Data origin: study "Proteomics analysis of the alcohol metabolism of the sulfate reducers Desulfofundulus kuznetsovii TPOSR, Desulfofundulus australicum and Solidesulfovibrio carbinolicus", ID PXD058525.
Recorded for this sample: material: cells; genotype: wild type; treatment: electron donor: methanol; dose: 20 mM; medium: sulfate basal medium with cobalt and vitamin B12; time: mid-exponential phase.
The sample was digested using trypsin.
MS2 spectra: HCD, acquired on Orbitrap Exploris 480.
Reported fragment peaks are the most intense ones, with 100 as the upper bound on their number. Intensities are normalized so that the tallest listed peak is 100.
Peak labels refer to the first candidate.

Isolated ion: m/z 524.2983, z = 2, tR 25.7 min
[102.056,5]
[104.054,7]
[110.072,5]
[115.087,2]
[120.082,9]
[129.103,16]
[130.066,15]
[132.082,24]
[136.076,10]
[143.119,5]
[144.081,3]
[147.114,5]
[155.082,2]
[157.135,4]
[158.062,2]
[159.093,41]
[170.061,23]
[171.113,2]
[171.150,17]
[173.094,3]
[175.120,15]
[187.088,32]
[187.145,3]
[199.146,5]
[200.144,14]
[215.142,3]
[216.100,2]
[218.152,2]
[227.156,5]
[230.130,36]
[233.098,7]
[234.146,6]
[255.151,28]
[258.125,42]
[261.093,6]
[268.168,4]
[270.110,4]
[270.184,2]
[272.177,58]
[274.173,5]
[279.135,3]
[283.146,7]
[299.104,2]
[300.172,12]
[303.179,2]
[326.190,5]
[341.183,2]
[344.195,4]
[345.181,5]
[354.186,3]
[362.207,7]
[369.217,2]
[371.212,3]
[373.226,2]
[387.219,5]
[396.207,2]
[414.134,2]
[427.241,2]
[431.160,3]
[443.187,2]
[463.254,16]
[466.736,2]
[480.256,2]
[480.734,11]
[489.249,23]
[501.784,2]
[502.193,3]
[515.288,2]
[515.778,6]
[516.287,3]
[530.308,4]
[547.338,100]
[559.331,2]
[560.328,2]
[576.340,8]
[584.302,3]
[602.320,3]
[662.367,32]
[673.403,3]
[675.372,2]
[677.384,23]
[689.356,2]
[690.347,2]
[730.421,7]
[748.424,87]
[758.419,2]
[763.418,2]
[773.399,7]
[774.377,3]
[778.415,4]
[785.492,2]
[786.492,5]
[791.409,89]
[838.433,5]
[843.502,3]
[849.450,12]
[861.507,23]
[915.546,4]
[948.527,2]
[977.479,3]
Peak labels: y(1)-H2O (129.10); y(1) (147.11); immonium W (159.09); y(2) (234.15); a(2) (272.18); b(2) (300.17); y(3)-H2O (344.20); y(3)-NH3 (345.18); y(3) (362.21); b(3) (371.21); y(4) (463.25); precursor-H2O++ (515.29); y(5) (576.34); y(6) (677.38); y(7)-H2O (730.42); y(7) (748.42); y(8)-H2O (843.50); y(8) (861.51)
Leading candidate: WLATLTQSK
Confidence in the match: very strong
Other contenders: none in contention
Modifications: none | Elemental formula: C48H78N12O14 | Calculated mass: 1046.5760 Da | Matched intensity: 30% | Bond coverage: 8 of 8 | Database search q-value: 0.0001 | From protein: Periplasmic chaperone PpiD (C3Y92_03140, A0A4P6HMG5) | Position in protein: 600-608 | Order not fixed by the main ion series: none